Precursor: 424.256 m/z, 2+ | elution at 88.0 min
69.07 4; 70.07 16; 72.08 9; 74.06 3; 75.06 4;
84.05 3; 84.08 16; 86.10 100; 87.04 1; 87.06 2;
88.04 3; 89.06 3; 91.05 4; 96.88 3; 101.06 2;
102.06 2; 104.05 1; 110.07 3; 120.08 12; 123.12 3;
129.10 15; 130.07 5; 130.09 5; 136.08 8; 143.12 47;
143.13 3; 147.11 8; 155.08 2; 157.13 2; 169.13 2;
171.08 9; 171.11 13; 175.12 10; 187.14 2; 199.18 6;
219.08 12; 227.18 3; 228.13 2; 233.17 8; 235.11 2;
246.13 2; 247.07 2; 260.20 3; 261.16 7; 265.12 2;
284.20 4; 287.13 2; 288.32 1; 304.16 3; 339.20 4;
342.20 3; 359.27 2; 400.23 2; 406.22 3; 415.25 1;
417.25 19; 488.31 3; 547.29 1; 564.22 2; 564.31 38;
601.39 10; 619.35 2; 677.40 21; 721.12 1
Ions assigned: 175.12 y(1) +R; 304.16 y(2) +E; 417.25 y(3) +I; 564.31 y(4) +F; 677.40 y(5) +I; 339.20 y(5)(2+); 171.11 b(2) +GI; 284.20 b(3) +I; 287.13 y(2)-NH3; 547.29 y(4)-NH3; 143.12 a(2); 415.25 precursor-H2O(2+); 199.18 internal-II-CO; 227.18 internal-II; 233.17 internal-IF-CO; 261.16 internal-IF; 84.05 immonium E-H2O; 86.10 immonium L/I; 102.06 immonium E; 120.08 immonium F
Peptide: GIIFIER [secure]
Calculated monoisotopic mass: 846.4963 Da
Intensity explained: 61%
Bonds covered: 5 of 6
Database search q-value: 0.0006
Species: Saccharomyces cerevisiae
Precursor neutral mass: 846.497 Da

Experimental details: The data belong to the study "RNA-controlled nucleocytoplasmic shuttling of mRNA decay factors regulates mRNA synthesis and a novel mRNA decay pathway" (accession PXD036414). The sample was taken from Saccharomyces cerevisiae. Recorded for this sample: treatment: anti-FLAG pull-down (bait Xrn1-FLAG); extract: SDS-PAGE in-gel tryptic digest. The peptides come from proteins digested with trypsin. For these measurements the instrument was Q Exactive and fragmentation was done by HCD.